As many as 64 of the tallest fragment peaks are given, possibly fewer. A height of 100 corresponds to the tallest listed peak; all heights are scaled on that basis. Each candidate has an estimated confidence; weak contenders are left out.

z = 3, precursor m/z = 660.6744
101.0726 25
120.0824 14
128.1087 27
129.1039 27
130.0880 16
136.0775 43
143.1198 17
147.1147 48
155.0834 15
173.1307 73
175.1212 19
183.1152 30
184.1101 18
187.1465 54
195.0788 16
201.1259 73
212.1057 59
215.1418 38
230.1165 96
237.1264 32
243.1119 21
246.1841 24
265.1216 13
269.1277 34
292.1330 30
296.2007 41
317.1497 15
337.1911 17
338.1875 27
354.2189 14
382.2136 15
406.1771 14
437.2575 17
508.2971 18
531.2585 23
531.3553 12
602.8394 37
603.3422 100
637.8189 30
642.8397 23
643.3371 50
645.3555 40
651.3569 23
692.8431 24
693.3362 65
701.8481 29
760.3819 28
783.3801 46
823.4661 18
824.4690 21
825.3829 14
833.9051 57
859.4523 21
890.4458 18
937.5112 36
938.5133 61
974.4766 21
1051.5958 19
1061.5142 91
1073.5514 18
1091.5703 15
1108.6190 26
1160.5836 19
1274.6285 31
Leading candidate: VTITYQNVSDVDHAVYR (99%)
PTMs: none | Precursor mass error: +13.4 ppm | Matched intensity: 54% | Cleavages seen: 15 of 16 | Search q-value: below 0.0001 | Taxon: Leuconostoc gelidum | Precursor neutral mass: 1979.001 Da | Stretches of unproven order: V1-T2
Fragment ions: 1061.5142 y9+ | 173.1307 a2+ | 201.1259 b2+ | 693.3362 y12-NH3++ | 833.9051 y14++ | 187.1465 TI-CO internal | 783.3801 y13++ | 136.0775 imm Y | 296.2007 b3-H2O+ | 645.3555 y5+ | 215.1418 TI internal | 237.1264 TY-CO internal | 1274.6285 y11+ | 292.1330 YQ internal | 183.1152 b2-H2O+ | 637.8189 y11++ | 701.8481 y12++ | 760.3819 y6+ | 338.1875 y2+ | 101.0726 imm Q | 692.8431 y12-H2O++ | 531.2585 y9++ | 859.4523 y7+ | 243.1119 QN internal | 974.4766 y8+ | 1160.5836 y10+ | 175.1212 y1+ | 508.2971 y4+ | 890.4458 y15++ | 437.2575 y3+ | 406.1771 YQN internal | 265.1216 TY internal
Probably co-isolated: NPGINYETALVK, 2+, precursor 659.86. Ions: 147.1147 y1+ | 212.1057 b2+ | 246.1841 y2+ | 269.1277 b3+ | 382.2136 b4+ | 531.3553 y5+ | 823.4661 y7+ | 937.5112 y8+

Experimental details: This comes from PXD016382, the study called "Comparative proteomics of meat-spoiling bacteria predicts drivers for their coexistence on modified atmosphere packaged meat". The sample: material: bacterial cells; medium: meat simulation medium; time: exponential growth phase. The enzyme used for digestion was trypsin. Fragmentation: HCD; instrument: Q Exactive HF-X.